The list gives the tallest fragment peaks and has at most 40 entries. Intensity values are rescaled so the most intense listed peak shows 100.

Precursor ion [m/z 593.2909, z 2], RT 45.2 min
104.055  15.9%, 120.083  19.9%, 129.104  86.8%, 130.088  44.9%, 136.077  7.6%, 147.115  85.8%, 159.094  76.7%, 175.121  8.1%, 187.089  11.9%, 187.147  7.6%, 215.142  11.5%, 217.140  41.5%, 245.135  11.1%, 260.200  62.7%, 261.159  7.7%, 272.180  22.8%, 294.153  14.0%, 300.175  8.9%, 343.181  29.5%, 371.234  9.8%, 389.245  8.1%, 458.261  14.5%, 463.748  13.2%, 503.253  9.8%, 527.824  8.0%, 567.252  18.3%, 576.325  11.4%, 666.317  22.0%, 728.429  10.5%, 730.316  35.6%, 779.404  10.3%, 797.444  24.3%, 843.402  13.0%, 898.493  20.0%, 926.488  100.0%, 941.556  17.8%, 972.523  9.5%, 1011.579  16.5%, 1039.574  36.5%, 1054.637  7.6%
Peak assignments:
- 147.12: y(1)
- 294.15: y(2)
- 567.25: y(5)
- 730.32: y(6)
- 843.40: y(7)
- 343.18: b(3)
- 130.09: y(1)-NH3
- 503.25: y(5)-CH4SO
- 666.32: y(6)-CH4SO
- 779.40: y(7)-CH4SO
- 129.10: a(2)
- 272.18: internal WL-CO
- 300.18: internal WL
- 104.06: Imm-M
- 136.08: Imm-Y
- 159.09: Imm-W
Proposed sequence: GVWLYGTDM(+15.99)K
Posterior probability: 99%
Competing matches: nothing close
Monoisotopic mass: 1184.5536 Da
Mass error: +11.5 ppm
Matched intensity: 51%
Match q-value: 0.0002
Organism: Carnobacterium maltaromaticum
Order not shown by the fragments: G1-W3, G6-D8

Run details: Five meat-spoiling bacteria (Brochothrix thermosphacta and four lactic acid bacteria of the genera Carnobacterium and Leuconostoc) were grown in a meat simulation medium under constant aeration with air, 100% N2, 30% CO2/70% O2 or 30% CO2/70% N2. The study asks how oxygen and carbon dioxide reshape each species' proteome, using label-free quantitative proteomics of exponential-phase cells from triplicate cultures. The sample: material: bacterial cells; medium: meat simulation medium; time: exponential growth phase. Protease: trypsin. Peptides were fragmented with HCD and the spectra were recorded on Q Exactive HF-X.